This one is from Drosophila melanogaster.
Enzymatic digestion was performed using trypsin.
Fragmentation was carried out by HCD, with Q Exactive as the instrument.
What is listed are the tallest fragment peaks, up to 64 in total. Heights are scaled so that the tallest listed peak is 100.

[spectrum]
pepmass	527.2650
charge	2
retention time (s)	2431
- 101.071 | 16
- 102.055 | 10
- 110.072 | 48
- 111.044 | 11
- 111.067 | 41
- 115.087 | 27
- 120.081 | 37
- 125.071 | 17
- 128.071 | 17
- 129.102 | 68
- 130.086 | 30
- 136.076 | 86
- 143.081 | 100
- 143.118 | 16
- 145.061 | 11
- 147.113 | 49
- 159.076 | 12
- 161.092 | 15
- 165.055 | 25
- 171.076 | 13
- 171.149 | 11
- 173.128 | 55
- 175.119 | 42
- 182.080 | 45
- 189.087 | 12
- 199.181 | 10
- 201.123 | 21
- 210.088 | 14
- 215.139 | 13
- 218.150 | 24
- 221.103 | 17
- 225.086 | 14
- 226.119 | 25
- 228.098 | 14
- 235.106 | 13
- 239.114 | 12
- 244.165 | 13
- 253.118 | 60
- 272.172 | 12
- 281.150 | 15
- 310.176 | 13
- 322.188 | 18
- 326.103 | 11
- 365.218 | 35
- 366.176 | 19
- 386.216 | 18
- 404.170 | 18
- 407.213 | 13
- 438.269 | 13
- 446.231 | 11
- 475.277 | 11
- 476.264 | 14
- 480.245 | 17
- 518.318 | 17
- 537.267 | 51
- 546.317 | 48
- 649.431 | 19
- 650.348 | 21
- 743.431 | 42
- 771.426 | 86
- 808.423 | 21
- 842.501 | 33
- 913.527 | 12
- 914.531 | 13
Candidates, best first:
1. GSTGTLGN(+0.98)FAK, very high
Mods: deamidation on N8 | Molecular formula: C45H72N12O17 | Cleavages seen: 8 of 10 | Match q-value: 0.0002 | Protein match: Small ribosomal subunit protein uS5 (RpS2, P31009) | Observed mass: 1052.515 Da | Order not shown by the fragments: G1-S2, G4-T5
What each peak is:
- 120.081: imm F
- 129.102: y1-H2O
- 130.086: y1-NH3
- 145.061: b2
- 147.113: y1
- 201.123: y2-NH3
- 218.150: y2
- 228.098: b3-H2O
- 365.218: y3
- 446.231: y9-H2O++
- 480.245: y4
- 537.267: y5
- 650.348: y6
- 808.423: y8